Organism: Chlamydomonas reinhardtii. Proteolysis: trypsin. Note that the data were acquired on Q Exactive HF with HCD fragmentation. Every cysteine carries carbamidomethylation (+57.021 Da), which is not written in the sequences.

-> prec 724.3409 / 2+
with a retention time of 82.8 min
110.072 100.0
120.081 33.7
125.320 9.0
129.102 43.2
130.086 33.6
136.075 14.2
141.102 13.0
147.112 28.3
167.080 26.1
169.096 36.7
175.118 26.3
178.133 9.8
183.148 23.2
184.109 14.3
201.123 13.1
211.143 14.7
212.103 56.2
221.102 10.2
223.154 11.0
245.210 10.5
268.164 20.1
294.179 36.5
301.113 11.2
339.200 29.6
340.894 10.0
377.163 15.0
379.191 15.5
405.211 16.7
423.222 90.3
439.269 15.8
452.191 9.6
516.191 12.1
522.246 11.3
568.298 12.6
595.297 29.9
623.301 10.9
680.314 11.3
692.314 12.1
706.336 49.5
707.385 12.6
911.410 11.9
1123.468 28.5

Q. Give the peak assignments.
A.
147.112 → y1 +K
294.179 → y2 +F
423.222 → y3 +E
911.410 → y8
211.143 → b2 +LP
129.102 → y1-H2O
130.086 → y1-NH3
405.211 → b4-NH3
183.148 → a2
301.113 → DNA internal
516.191 → PDSTD internal
120.081 → imm(F)

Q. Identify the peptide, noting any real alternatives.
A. LPNPDSTDNAEFK, 99%

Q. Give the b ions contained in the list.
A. b2.

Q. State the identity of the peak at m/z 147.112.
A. The identity of the m/z 147.112 peak is y1: the last residue (K), charge 1+.

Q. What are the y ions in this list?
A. y1, y2, y3 and y8.

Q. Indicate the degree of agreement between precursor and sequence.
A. Since the calculated m/z is 724.3386, the error works out to +3.1 ppm.